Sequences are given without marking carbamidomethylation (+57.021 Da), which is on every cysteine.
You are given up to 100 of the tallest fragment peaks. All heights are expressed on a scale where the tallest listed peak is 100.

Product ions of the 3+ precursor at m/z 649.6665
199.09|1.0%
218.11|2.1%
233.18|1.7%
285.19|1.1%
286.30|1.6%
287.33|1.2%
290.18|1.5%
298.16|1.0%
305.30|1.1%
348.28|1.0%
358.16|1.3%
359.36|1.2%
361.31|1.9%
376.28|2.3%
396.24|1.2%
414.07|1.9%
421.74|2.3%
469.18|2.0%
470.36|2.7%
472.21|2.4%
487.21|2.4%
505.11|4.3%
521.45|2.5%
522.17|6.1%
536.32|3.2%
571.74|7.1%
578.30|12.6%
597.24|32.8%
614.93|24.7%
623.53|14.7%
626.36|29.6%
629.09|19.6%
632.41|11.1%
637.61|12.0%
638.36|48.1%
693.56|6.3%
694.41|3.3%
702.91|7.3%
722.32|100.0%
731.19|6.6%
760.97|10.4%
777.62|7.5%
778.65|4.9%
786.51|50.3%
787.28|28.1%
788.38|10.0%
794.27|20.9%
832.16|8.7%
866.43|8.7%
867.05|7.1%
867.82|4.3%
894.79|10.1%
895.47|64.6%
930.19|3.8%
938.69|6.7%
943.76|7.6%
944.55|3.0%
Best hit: ASGCEGEDVVTLLKEAIR
Reliability: very strong, 99%
PTMs: only the fixed ones
Chemical formula: C81H139N23O30S
Calculated monoisotopic mass: 1945.9779 Da
Cleavages seen: 10 of 17
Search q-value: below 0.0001
Observed mass: 1945.978 Da
Peak labels: y7²⁺ = 421.74, y8 = 943.76, y9²⁺ = 522.17, y11²⁺ = 629.09, y12²⁺ = 693.56, y13²⁺ = 722.32, y14²⁺ = 786.51, y15²⁺ = 866.43, y15³⁺ = 578.30, y16²⁺ = 894.79, y16³⁺ = 597.24, y17²⁺ = 938.69, y17³⁺ = 626.36, b4 = 376.28, b5 = 505.11, y4-H2O = 470.36, b5-H2O = 487.21

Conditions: The proteins underwent trypsin digestion. The fragment scans are low resolution (about ±0.5 m/z).